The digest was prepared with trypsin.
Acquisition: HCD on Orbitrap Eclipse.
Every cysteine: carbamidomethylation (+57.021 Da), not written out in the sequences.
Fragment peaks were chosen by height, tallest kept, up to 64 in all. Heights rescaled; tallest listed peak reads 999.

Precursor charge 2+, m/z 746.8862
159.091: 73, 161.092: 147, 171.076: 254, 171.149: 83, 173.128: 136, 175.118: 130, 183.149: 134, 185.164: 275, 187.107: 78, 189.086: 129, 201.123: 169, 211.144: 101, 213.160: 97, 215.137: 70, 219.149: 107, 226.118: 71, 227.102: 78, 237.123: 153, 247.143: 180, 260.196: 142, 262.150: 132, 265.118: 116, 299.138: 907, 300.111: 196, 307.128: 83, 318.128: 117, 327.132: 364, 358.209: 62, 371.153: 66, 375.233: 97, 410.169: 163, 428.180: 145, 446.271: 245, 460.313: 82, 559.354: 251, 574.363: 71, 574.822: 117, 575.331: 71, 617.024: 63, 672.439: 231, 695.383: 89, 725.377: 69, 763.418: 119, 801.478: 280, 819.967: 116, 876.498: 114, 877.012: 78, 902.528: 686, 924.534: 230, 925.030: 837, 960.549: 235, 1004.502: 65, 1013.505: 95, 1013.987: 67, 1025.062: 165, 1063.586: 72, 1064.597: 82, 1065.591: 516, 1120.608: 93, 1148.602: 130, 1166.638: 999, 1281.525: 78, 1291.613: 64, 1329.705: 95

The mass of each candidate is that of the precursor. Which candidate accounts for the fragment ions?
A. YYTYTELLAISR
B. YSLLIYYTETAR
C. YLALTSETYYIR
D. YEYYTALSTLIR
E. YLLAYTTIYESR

Pick A, YYTYTELLAISR. Per candidate, the matched b and y ions number 13 for A, 2 for B, 2 for C, 2 for D and 4 for E.

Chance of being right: 0.99
Fragment assignments: [(175.12, "y1"), (262.15, "y2"), (375.23, "y3"), (446.27, "y4"), (559.35, "y5"), (672.44, "y6"), (801.48, "y7"), (902.53, "y8"), (1065.59, "y9"), (1166.64, "y10"), (1329.71, "y11"), (327.13, "b2"), (428.18, "b3"), (358.21, "y3-NH3"), (574.82, "y10-H2O^2+"), (410.17, "b3-H2O"), (299.14, "a2"), (173.13, "internal-IS-CO"), (201.12, "internal-IS"), (237.12, "internal-YT-CO"), (265.12, "internal-YT")]